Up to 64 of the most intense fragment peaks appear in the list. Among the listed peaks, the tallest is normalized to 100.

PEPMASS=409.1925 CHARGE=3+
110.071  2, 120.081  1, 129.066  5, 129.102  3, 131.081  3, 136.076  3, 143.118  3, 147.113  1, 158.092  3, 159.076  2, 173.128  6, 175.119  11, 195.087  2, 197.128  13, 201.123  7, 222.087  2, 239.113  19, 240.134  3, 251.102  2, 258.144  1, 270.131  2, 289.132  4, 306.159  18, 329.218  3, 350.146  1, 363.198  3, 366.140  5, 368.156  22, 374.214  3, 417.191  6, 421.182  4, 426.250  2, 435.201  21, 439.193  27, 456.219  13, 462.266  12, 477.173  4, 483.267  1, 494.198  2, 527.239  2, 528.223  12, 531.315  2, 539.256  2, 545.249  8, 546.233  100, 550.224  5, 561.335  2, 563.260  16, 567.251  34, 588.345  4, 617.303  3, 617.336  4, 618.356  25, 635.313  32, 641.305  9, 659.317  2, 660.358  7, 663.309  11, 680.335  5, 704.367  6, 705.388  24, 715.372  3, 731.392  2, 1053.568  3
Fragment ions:
m/z 110.071: imm H
m/z 158.092: y1-NH3
m/z 175.119: y1
m/z 239.113: b2
m/z 289.132: y2-NH3
m/z 306.159: y2
m/z 350.146: b3-H2O
m/z 368.156: b3
m/z 417.191: y3-H2O
m/z 421.182: b4-H2O
m/z 435.201: y3
m/z 439.193: b4
m/z 528.223: y4-H2O
m/z 539.256: a5
m/z 546.233: y4
m/z 550.224: b5-NH3
m/z 567.251: b5
m/z 641.305: y5-H2O
m/z 659.317: y5
m/z 663.309: b6-NH3
m/z 680.335: b6
Interpretation: THEAQIQ[Ammonia-loss]EMR [low]; or THEAQ[Ammonia-loss]IQEMR [very low]
Positional isomers that this scan does not fully resolve.
Observed mass: 1224.556 Da

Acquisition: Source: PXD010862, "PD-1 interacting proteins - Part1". Species sampled: Mus musculus. Experimental condition: material: CD4+ effector T cells; extract: Strep-Tactin affinity purification of PD-1 complexes. Proteins were proteolysed with trypsin. What were the spectra measured on? Orbitrap Fusion Lumos. The software merged each recognised isotope cluster into one peak at charge 1.